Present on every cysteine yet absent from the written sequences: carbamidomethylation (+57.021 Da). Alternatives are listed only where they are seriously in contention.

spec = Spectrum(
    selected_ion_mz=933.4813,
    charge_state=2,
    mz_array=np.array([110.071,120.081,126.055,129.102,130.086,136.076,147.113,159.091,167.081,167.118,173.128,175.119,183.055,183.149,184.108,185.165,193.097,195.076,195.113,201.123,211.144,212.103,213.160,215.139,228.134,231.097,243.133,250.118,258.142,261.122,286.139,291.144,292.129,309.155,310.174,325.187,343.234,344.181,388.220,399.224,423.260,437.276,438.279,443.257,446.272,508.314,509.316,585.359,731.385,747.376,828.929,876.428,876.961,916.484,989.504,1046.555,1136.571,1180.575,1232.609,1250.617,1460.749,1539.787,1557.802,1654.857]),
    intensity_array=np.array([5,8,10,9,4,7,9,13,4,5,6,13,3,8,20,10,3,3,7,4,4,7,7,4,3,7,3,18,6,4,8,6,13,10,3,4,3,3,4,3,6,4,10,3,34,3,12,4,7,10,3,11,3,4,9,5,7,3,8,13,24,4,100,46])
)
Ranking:
- NPPPPINFIEWDGLTR, probability 99%
Modified residues: none
Formula: C87H128N22O24
Calculated mass: 1864.9472 Da
Mass error: +0.5 ppm
Cleavages seen: 10 of 15
Protein: rRNA adenine N(6)-methyltransferase (LOC118279284, A0A2H1V834)
Protein positions: 206-221
Taxon: Spodoptera frugiperda
Observed mass: 1864.948 Da
Order taken from the database: N1-P2, P5-I6, W11-D12, G13-T15
Ions assigned: immonium F 120.081, immonium W 159.091, internal PP-28 167.118, y1 175.119, internal PI-28 183.149, a2 184.108, b2-17 195.076, internal PP 195.113, internal PI 211.144, b2 212.103, internal LT 215.139, internal IN 228.134, internal IE 243.133, internal DGL 286.139, b3-18 291.144, b3-17 292.129, b3 309.155, internal PIN 325.187, y4 446.272, y6 747.376, y7 876.428, y8 989.504, y9 1136.571, y10-18 1232.609, y10 1250.617, y12 1460.749, y13-18 1539.787, y13 1557.802, y14 1654.857

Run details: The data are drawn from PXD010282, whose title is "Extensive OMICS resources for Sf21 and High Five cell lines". Species listed for the study: Spodoptera frugiperda and Trichoplusia ni. The sample: strain: Sf21; material: cells; extract: tryptic peptides, high pH reversed-phase prefractionated; method: MaxQuant Andromeda peak list, HCD FTMS. The peptides result from digestion with trypsin. Note that fragments of known charge are reported as if singly charged.